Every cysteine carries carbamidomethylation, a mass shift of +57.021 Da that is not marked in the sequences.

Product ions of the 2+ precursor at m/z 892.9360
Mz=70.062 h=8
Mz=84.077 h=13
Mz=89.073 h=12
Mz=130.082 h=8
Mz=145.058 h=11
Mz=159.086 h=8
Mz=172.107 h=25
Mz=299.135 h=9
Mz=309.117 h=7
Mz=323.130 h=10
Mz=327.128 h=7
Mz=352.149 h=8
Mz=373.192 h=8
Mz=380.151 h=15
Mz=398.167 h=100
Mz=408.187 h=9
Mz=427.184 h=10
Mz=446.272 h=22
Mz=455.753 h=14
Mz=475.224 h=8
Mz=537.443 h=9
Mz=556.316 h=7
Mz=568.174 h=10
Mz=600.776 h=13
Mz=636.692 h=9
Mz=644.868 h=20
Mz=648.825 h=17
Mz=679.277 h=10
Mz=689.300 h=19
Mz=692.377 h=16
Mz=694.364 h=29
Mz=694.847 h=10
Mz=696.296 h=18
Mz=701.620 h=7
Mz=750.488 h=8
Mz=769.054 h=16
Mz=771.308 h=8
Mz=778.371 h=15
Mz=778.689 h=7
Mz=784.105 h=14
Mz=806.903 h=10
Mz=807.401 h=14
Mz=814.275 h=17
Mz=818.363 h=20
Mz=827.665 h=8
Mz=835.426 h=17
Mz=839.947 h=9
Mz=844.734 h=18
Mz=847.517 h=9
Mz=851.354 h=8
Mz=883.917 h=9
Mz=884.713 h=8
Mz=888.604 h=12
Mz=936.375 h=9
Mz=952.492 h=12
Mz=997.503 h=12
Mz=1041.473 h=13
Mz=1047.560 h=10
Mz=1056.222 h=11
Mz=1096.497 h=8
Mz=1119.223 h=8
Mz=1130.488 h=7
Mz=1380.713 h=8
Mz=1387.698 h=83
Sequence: DGPGAPGGESWTVQWLK
Probability: 90%
Precursor mass error: +2.5 ppm; Share of listed intensity explained: 38%; Cleavages seen: 6 of 16; From protein: L-ascorbate peroxidase (L484_013363, W9QYX9); Location: 261-277; Precursor neutral mass: 1783.857 Da
Explained peaks: 70.062 imm(P), 145.058 a2, 299.135 a4, 309.117 b4-H2O, 327.128 b4, 380.151 b5-H2O, 398.167 b5, 446.272 y3, 694.364 y12 2+, 806.903 y15 2+, 807.401 y15 2+ isotope, 835.426 y16 2+, 883.917 prec-H2O 2+, 1047.560 y8, 1387.698 y12

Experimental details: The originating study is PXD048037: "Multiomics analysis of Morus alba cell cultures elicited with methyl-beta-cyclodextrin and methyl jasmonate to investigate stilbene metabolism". This one is from Morus alba. Recorded for this sample: material: suspension culture cells; extract: total protein, phenol extraction, tryptic digest. Peptides were produced with trypsin as the protease. How were the spectra acquired? On 6550 iFunnel Q-TOF LC/MS, using CID.